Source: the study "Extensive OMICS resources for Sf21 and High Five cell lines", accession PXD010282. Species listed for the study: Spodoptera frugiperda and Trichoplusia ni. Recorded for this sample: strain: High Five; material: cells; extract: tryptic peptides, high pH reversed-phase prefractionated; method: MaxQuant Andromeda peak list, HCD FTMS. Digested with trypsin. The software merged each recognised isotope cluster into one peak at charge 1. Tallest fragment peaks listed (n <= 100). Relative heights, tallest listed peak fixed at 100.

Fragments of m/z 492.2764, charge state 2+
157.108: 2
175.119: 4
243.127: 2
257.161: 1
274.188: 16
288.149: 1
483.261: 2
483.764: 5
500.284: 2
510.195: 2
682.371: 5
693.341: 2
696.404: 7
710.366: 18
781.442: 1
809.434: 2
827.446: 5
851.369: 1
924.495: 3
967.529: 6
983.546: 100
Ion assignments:
175.119	y(1) +R
274.188	y(2) +V
500.284	y(4) +PE
696.404	y(6) +PV
827.446	y(7) +M
288.149	b(2) +RM
710.366	b(6)
809.434	b(7) +V
157.108	y(1)-H2O
257.161	y(2)-NH3
483.261	y(4)-NH3
693.341	b(6)-NH3
682.371	a(6)
781.442	a(7)
483.764	p-NH3(2+)
983.546	p
Top candidate: RMPVPEVR
Confidence in the match: 99%
Runners-up: none
PTMs: none | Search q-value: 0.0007 | Stretches of unproven order: P3-V4, P5-E6